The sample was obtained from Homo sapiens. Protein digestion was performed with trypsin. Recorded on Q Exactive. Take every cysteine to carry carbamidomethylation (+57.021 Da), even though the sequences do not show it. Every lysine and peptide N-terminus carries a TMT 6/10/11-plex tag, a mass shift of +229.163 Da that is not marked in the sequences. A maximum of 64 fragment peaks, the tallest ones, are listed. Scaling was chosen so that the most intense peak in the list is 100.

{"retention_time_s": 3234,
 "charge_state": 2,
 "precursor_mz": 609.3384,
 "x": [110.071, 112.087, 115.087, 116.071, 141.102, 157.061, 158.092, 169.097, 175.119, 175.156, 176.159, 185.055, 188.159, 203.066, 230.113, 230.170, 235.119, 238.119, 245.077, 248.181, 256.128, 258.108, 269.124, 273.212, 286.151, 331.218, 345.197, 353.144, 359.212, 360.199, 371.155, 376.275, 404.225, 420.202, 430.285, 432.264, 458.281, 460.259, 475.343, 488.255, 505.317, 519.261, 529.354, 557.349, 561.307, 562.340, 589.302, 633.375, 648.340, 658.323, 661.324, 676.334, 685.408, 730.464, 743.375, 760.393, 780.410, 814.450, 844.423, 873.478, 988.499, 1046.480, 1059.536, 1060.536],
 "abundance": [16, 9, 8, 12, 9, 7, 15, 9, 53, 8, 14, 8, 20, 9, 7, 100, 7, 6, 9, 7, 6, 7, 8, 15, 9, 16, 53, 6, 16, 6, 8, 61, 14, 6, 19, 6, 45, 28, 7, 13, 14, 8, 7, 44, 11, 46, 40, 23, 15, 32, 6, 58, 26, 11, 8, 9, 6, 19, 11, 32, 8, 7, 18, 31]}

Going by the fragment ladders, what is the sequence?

Precursor at m/z 609.3384 and 2+, hence neutral mass 1216.662 Da.

y series, C-terminal end first, starting from the mass of water plus a proton (19.018):
y1 175.119: +156.101 = R
y3 404.225: +229.106 = maybe Q + T; order not shown
y5 661.324: +257.099 = maybe A + W, or C(+57.02) + P, or E + Q; order not shown
y6 760.393: +99.069 = V
y7 873.478: +113.085 = L/I
Intact peptide (MH+) less the final y ion: 344.19 = D with the terminal +229.16

The b-ion series, read from the N-terminus, with a start of 1.007 (one proton):
b1 345.197: +344.190 = D with the terminal +229.16
b2 458.281: +113.084 = L/I
b3 557.349: +99.068 = V
b4 685.408: +128.059 = Q
b5 814.450: +129.042 = E
MH+ - H2O - last b ion: 385.21 = an unassigned stretch

Result: DLVQE[229.106]R, incomplete where a mass is shown. L is written for L/I.

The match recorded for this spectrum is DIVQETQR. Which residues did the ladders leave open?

229.106 = TQ (calculated 229.106)
Whole peptide: calculated 1216.661 Da, measured 1216.662.

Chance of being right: 0.99
Fragment ions: 175.119 = y1, 404.225 = y3, 661.324 = y5, 760.393 = y6, 873.478 = y7, 345.197 = b1, 458.281 = b2, 557.349 = b3, 685.408 = b4, 814.450 = b5, 158.092 = y1-NH3, 286.151 = y2-NH3, 743.375 = y6-NH3, 430.285 = a2, 529.354 = a3, 112.087 = imm(R-NH3), 230.170 = cleaved tag